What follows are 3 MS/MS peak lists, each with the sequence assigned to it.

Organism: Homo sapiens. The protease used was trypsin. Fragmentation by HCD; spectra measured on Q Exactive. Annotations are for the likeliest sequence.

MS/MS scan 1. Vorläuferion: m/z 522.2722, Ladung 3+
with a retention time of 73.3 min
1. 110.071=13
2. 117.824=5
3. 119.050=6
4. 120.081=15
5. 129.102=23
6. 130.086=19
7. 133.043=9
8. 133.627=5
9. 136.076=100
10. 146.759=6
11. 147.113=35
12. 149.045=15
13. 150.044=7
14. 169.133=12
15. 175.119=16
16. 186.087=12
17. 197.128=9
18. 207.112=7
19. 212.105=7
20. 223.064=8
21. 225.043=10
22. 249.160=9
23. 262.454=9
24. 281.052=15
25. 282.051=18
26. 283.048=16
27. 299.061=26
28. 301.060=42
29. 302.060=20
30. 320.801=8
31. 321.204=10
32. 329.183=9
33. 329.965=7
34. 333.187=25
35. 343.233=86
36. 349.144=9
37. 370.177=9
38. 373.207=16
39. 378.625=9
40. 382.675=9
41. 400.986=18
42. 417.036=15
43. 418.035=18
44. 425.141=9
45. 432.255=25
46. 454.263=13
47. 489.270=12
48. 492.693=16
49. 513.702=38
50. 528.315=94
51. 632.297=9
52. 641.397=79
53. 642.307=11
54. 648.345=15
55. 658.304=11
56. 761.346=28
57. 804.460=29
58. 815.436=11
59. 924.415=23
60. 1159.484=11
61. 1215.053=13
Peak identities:
mz,ion
147.11,y1
343.23,y3
528.32,y5
641.40,y6
321.20,y6^2+
804.46,y7
761.35,b7
924.42,b8
129.10,y1-H2O
130.09,y1-NH3
454.26,y4-NH3
186.09,b3-H2O^2+
169.13,PV-CO internal
197.13,PV internal
136.08,imm Y
Matches:
1) MKETAEAYLGQPVK (fairly confident)
Intensity explained: 48%
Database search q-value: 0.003
Precursor neutral mass: 1563.795 Da

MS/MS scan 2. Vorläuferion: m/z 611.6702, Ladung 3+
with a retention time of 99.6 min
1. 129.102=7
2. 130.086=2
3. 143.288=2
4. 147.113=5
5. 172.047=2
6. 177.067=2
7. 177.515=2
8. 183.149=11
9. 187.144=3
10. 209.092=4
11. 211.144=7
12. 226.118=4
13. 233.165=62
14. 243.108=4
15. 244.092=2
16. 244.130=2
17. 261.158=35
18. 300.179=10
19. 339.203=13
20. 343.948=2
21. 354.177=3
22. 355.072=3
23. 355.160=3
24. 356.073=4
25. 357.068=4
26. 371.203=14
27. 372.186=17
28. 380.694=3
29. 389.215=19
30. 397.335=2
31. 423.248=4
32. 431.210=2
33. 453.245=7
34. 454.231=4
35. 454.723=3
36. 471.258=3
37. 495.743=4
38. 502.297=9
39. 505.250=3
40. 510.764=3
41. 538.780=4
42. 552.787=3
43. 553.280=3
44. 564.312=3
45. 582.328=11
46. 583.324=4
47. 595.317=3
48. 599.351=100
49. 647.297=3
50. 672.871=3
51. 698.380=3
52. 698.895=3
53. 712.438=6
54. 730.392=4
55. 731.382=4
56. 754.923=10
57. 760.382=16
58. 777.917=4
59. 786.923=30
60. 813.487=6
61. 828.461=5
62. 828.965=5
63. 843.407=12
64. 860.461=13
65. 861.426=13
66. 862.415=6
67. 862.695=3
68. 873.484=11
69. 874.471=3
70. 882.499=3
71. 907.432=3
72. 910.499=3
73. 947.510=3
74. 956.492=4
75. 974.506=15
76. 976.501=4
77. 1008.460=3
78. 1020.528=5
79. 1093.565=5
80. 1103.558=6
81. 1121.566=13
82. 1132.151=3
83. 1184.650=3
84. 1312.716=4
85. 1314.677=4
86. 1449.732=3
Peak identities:
mz,ion
147.11,y1
389.22,y3
502.30,y4
599.35,y5
300.18,y5^2+
712.44,y6
813.49,y7
672.87,y11^2+
730.39,y12^2+
860.46,y14^2+
261.16,b2
873.48,b7
1020.53,b8
510.76,b8^2+
1121.57,b9
786.92,b13^2+
129.10,y1-H2O
130.09,y1-NH3
244.13,y2-NH3
371.20,y3-H2O
372.19,y3-NH3
582.33,y5-NH3
698.38,y12-CH4SO^2+
828.46,y14-CH4SO^2+
471.26,b4-H2O
1103.56,b9-H2O
1314.68,b11-NH3
777.92,b13-H2O^2+
233.17,a2
1093.57,a9
183.15,LP-CO internal
211.14,LP internal
243.11,QN internal
339.20,PIQ internal
453.25,PIQN internal
828.97,y14-CH4SO^2+ iso1
Matches:
1) LFLDRDLM[Oxidation]TLPIQNK (confident)
Intensity explained: 69%
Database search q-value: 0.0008
Precursor neutral mass: 1831.989 Da

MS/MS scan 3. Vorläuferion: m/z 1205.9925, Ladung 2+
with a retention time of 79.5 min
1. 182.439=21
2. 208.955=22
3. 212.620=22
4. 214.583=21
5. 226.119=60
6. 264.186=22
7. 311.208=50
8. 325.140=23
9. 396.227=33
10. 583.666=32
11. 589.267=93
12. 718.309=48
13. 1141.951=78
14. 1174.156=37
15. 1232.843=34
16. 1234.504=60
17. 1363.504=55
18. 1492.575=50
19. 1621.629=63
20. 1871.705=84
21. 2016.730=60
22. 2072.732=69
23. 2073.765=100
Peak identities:
mz,ion
589.27,y7
718.31,y8
1234.50,y12
1363.50,y13
1492.58,y14
1621.63,y15
1871.71,y17
1141.95,y22^2+
226.12,b3
396.23,b5
Matches:
1) AGPLGGSSYEEEEEEEEGGGGGER (fairly confident)
Intensity explained: 55%
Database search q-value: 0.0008
Precursor neutral mass: 2409.970 Da